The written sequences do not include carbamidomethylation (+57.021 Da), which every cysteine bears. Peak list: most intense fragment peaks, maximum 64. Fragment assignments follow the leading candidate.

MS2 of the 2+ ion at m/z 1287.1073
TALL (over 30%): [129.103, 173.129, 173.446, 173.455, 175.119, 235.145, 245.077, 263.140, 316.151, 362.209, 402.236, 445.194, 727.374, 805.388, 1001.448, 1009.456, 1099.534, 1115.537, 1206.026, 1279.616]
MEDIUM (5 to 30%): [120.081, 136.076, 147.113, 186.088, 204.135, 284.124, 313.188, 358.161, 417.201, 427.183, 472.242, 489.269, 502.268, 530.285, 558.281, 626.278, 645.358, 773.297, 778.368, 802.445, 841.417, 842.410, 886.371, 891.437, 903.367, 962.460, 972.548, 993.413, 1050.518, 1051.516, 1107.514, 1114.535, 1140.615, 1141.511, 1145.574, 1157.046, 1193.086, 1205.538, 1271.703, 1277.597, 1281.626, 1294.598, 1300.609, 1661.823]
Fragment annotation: y1 at 147.11, y4 at 489.27, y6 at 645.36, y7 at 805.39, y11 at 1279.62, b2 at 263.14, b3 at 362.21, b12 at 1294.60, y1-H2O at 129.10, y4-NH3 at 472.24, b22-NH3++ at 1205.54, a2 at 235.15, int PSK at 313.19, immonium F at 120.08, immonium Y at 136.08
Call: YVVMSAPSKDDTPMFVCGVNLDK (confidence 90%)
Modifications: only the fixed ones
Monoisotopic mass: 2572.2012 Da
Matched intensity: 24%
Bonds covered: 7 of 22
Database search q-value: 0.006
Neutral mass: 2572.200 Da
Order not fixed by the main ion series: Y1-V2, M4-T12, P13-V16, G18-V19, N20-D22

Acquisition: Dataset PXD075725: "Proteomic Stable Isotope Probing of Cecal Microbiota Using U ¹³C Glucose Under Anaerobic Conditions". Sample details: organism: mouse cecal microbiota; treatment: 100% U-13C glucose labelling; medium: deoxygenated M9 medium with 0.3 g/L sodium thioglycolate; setting: anaerobic incubation. The proteins had been digested by trypsin. Acquisition: HCD on Orbitrap Fusion Lumos.